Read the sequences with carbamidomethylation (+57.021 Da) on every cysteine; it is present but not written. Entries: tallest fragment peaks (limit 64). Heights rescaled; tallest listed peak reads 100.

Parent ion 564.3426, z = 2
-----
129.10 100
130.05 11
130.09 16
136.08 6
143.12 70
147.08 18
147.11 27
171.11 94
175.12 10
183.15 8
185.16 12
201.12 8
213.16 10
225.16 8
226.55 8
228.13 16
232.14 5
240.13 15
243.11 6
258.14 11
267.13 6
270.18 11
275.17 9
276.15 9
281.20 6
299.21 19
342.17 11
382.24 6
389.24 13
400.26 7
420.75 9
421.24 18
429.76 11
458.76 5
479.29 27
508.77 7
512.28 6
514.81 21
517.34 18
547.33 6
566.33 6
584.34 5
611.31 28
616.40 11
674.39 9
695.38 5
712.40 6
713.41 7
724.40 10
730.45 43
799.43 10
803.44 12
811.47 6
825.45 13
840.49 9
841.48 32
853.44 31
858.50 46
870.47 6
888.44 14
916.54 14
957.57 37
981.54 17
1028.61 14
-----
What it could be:
1. VAVQNVKLEK [99%]
Molecular formula: C50H90N14O15
Calculated mass: 1126.6710 Da
Explained intensity: 64%
Protein's organism: Fervidobacterium pennivorans
Neutral mass: 1126.671 Da
Annotation:
y1-H2O 129.10
b2 171.11
a2 143.12
y7 858.50
y6 730.45
y8 957.57
y7-NH3 841.48
y1 147.11
y8++ 479.29
y9++ 514.81
y4 517.34
y7-NH3++ 421.24
int VQ 228.13
y1-NH3 130.09
y9 1028.61
y3 389.24
y2-H2O 258.14
y7++ 429.76
y5 616.40
int VQN 342.17
b3 270.18
y7-H2O 840.49
y7-H2O++ 420.75
y2 276.15
y6-NH3 713.41
int QN 243.11
b5 512.28

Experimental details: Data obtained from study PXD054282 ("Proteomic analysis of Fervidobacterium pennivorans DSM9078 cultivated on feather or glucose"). Sample from Fervidobacterium pennivorans DSM 9078. The study asks which enzymes the thermophilic anaerobe Fervidobacterium pennivorans DSM 9078 uses to degrade chicken feather keratin. Cells were grown with feather or glucose as the sole carbon source, and both the cellular proteome and the exoproteome were analysed by label-free shotgun proteomics. Peptides were produced with trypsin as the protease. The instrument was Orbitrap Exploris 480.